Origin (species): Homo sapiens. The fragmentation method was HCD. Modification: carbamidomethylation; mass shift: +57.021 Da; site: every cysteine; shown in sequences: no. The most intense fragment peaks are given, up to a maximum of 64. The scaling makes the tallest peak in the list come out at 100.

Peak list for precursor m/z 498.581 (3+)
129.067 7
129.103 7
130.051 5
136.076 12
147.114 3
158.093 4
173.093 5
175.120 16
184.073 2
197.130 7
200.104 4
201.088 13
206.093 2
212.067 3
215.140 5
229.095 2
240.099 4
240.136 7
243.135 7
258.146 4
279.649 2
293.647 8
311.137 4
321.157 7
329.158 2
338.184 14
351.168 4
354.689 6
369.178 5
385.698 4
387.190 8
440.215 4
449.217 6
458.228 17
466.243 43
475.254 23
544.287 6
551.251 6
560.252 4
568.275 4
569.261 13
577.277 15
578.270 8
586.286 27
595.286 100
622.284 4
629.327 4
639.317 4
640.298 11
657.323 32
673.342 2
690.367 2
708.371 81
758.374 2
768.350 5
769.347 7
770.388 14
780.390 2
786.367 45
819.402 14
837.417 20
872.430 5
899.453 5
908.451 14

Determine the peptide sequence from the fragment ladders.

The precursor ion at m/z 498.581 carries charge 3+, so its neutral mass is 1492.721 Da.

y series, reading in from the C-terminus, initial value water plus a proton (19.018):
y1 175.120: +156.102 = R
y2 338.184: +163.064 = Y
y3 466.243: +128.059 = Q
y4 595.286: +129.043 = E
y5 708.371: +113.085 = L/I
y6 837.417: +129.046 = E
y7 908.451: +71.034 = A
Gap between the last y ion and the whole peptide (MH+): 585.28 = a stretch that the mass alone does not identify

b fragments, read from the N-terminus, starting with one proton (1.007):
b2 258.146: +257.139 = a gap that fits E + K, or R + T (order open)
b3 387.190: +129.044 = E
b4 458.228: +71.038 = A
b5 586.286: +128.058 = Q
b6 657.323: +71.037 = A
b7 786.367: +129.044 = E
b8 899.453: +113.086 = L/I

What the steps support is (257.139 Da)EAQAELEQYR; they leave the rest open. L is written for L/I.

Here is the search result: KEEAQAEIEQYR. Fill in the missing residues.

KE weighs 257.138, for the gap of 257.139.
Total: 1492.716 Da calculated, 1492.721 Da from the precursor.

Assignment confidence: very high
Labelled peaks: 136.076 is Y immonium, 158.093 is y1-NH3, 173.093 is EA-CO internal, 175.120 is y1, 200.104 is AQ internal, 201.088 is EA internal, 215.140 is EI-CO internal, 240.136 is b2-H2O, 243.135 is EI internal, 258.146 is b2, 293.647 is b5²⁺, 321.157 is y2-NH3, 338.184 is y2, 354.689 is y5²⁺, 369.178 is b3-H2O, 387.190 is b3, 440.215 is b4-H2O, 449.217 is y3-NH3, 458.228 is b4, 466.243 is y3, 568.275 is b5-H2O, 569.261 is b5-NH3, 577.277 is y4-H2O, 586.286 is b5, 595.286 is y4, 629.327 is a6, 639.317 is b6-H2O, 640.298 is b6-NH3, 657.323 is b6, 690.367 is y5-H2O, 708.371 is y5, 758.374 is a7, 768.350 is b7-H2O, 769.347 is b7-NH3, 786.367 is b7, 819.402 is y6-H2O, 837.417 is y6, 899.453 is b8, 908.451 is y7